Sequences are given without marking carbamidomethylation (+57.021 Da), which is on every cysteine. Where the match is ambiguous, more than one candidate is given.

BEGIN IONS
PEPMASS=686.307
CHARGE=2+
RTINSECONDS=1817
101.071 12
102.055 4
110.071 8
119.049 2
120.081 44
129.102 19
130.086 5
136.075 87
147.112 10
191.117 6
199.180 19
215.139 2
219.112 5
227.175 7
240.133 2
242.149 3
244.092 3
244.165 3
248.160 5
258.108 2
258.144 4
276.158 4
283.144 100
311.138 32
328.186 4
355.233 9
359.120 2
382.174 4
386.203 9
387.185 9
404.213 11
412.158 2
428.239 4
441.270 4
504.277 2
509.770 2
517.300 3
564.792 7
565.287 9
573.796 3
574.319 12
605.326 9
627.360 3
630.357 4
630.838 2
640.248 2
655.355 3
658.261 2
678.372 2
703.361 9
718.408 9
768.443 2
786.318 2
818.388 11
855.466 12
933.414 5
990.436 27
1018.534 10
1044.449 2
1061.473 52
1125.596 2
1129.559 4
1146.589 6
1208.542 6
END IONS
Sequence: YFAGDDEGIQEK
ID confidence: very high, 99%
Share of listed intensity explained: 75%; Backbone bonds with an ion: 11 of 11; Source protein: A-kinase anchor protein 3 (AKAP3, O75969); Organism: Homo sapiens; Order not fixed by the main ion series: none
Peak labels: y1 = 147.11 | y2 = 276.16 | y3 = 404.21 | y4 = 517.30 | y5 = 574.32 | y6 = 703.36 | y7 = 818.39 | y8 = 933.41 | y9 = 990.44 | y10 = 1061.47 | y11 = 1208.54 | b2 = 311.14 | b3 = 382.17 | y1-H2O = 129.10 | y1-NH3 = 130.09 | y2-H2O = 258.14 | y3-H2O = 386.20 | y3-NH3 = 387.19 | y10-NH3 = 1044.45 | a2 = 283.14 | int FA-CO = 191.12 | int FA = 219.11 | int IQ = 242.15 | int AGD = 244.09 | int QE = 258.11 | int AGDD = 359.12 | immonium Q = 101.07 | immonium E = 102.06 | immonium F = 120.08 | immonium Y = 136.08

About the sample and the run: In terms of species, the sample is from Homo sapiens. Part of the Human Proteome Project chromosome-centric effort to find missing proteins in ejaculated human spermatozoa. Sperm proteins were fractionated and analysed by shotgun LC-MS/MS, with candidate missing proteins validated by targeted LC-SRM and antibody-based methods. Experimental condition: material: ejaculated spermatozoa. Dissociation method: HCD.